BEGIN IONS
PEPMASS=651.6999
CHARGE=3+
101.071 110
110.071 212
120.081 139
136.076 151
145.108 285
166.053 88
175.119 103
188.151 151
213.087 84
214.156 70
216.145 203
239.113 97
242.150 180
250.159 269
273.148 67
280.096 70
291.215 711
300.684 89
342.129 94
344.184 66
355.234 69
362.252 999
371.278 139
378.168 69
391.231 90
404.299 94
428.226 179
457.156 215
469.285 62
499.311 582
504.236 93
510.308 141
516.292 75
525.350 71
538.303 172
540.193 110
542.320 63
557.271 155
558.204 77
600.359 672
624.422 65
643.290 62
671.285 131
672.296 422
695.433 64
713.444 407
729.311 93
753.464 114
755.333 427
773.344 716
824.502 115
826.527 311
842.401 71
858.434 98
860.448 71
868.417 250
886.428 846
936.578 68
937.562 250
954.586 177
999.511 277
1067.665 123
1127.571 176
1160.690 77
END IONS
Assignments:
mz,ion
362.252,y2
886.428,b7
773.344,b6
291.215,y1
600.359,y4
499.311,y3
755.333,b6-H2O
672.296,b5
713.444,y5
826.527,y6
145.108,cleaved tag
999.511,b8
250.159,y3++
868.417,b7-H2O
937.562,y7-NH3
457.156,internal PDED
110.071,imm H
216.145,b1
242.150,internal IQ
428.226,b3
954.586,y7
1127.571,b9
557.271,b4
188.151,a1
671.285,internal PDEDTL
1067.665,y8
101.071,imm Q
858.434,a7
239.113,internal TH
342.129,internal PDE
300.684,y4++
213.087,internal PD
558.204,internal PDEDT
214.156,internal IQ-CO
355.234,internal LIQ
936.578,y7-H2O
695.433,y5-H2O
469.285,y7-NH3++
Putative IDs:
1. [+144.1021]-APDEDTLIQLLTHAK[+144.1021] (confident)
Cleavages seen: 13 of 14 | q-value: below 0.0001 | Organism: Mus musculus | Precursor neutral mass: 1952.078 Da | Stretches of unproven order: P2-D3

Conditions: The sample under study is from Mus musculus. Conditions of this sample: material: sperm; itraq mix: Cmtm4 knockout and wild type. Digestion was done with trypsin. The instrument used was Q Exactive.